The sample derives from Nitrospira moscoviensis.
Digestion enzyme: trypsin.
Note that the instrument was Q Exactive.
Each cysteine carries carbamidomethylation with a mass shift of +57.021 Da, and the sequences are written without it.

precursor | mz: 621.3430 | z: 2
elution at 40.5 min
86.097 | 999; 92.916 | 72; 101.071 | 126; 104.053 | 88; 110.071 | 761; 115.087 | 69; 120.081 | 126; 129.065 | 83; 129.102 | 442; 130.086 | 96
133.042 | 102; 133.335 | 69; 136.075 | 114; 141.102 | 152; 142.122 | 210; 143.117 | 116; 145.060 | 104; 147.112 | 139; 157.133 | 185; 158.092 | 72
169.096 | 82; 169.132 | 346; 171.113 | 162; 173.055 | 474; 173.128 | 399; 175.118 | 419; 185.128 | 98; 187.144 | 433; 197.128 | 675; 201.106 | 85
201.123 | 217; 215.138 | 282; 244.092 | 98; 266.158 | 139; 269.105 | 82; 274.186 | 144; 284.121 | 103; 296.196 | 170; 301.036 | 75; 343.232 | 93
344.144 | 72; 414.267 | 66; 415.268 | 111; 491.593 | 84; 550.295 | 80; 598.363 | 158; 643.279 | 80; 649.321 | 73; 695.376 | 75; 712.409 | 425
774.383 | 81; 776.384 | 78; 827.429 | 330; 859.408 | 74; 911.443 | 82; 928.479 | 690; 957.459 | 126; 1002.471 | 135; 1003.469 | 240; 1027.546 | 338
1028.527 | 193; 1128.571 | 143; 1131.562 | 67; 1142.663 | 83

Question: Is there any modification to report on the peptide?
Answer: No, none.

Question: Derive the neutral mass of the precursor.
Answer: Taking the proton mass 1.00728 off the m/z and then multiplying by 2 gives 1240.671 Da.

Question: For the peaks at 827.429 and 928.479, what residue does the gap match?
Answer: Peak-to-peak difference 101.050; matches threonine (T), residue mass 101.048.

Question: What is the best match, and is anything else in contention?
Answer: ITVTDNGPGIVR (confident, 99%)

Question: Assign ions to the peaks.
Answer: imm L/I (86.097), GI-28 internal (143.117), y1-17 (158.092), GI internal (171.113), TV-28 internal (173.128), y1 (175.118), a2 (187.144), b2-18 (197.128), TV internal (201.123), b2 (215.138), y2 (274.186), b3-18 (296.196), y6 (598.363), y7-17 (695.376), y7 (712.409), y8 (827.429), y9 (928.479), y10 (1027.546)

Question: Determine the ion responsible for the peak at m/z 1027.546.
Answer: The annotation at m/z 1027.546 is y10, which stands for the last 10 residues (VTDNGPGIVR), charge 1+.

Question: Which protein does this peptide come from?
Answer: Type 2 DNA topoisomerase 6 subunit B (top6B, A0A0K2GCK6), residues 120 to 131.

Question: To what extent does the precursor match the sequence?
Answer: Error in ppm: -4.9 (calculated m/z 621.3461).

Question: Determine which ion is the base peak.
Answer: The ion imm L/I accounts for m/z 86.097: the immonium ion of leucine or isoleucine.